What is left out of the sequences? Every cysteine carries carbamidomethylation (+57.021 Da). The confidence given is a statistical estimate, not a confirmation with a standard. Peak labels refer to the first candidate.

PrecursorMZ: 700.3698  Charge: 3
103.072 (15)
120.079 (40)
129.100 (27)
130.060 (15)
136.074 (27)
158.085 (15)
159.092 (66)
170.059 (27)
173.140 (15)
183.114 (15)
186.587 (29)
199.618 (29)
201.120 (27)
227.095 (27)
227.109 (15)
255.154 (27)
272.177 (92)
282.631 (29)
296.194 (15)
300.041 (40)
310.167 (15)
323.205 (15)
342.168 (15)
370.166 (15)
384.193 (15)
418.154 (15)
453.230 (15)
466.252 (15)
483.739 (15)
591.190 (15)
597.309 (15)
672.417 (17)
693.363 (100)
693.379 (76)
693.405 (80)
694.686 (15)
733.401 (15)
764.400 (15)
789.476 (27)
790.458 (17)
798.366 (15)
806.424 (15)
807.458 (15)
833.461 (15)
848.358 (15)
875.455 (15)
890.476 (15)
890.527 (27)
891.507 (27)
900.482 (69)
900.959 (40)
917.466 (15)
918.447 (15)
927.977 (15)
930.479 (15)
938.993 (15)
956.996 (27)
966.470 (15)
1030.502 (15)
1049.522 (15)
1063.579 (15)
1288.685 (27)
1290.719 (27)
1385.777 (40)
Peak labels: 310.167 = y2 | 597.309 = y4 | 807.458 = y6 | 1063.579 = y8 | 1288.685 = y10 | 1385.777 = y11 | 693.379 = y11²⁺ | 806.424 = y13²⁺ | 900.482 = y15²⁺ | 956.996 = y16²⁺ | 129.100 = y1-H2O | 693.363 = y5-NH3 | 917.466 = y7-H2O | 918.447 = y7-NH3 | 890.476 = b8-H2O | 272.177 = a2 | 694.686 = parent-NH3³⁺ | 183.114 = int(LS-H2O) | 201.120 = int(LS) | 323.205 = int(PPK) | 136.074 = Imm-Y | 159.092 = Imm-W
Ranking:
1) WLSTPEPPKQQPLTWYK 99%
PTMs: none | Monoisotopic mass: 2098.0888 Da | Precursor mass error: -0.6 ppm | Measured neutral mass: 2098.088 Da

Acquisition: Sample origin: Vitis vinifera. The study optimises a vacuum-infiltration-centrifugation method to extract apoplastic fluid from grapevine leaves for simultaneous proteome and metabolome profiling. Two cultivars, Trincadeira and Regent, were sampled from clonal plants. Proteins were fractionated by 1D gel and digested in-gel. Apoplastic fluid from vacuum-infiltrated leaves; proteins precipitated with ammonium acetate in methanol, separated by 1D gel into two fractions, in-gel trypsin digestion; nanoLC425 Eksigent coupled to a TripleTOF 6600, search against NCBI Vitis vinifera. The sample: material: leaf apoplastic fluid; extract: apoplastic proteins, methanol/ammonium acetate precipitated, in-gel trypsin digest. The peptides come from proteins digested with trypsin. Run on TripleTOF 6600.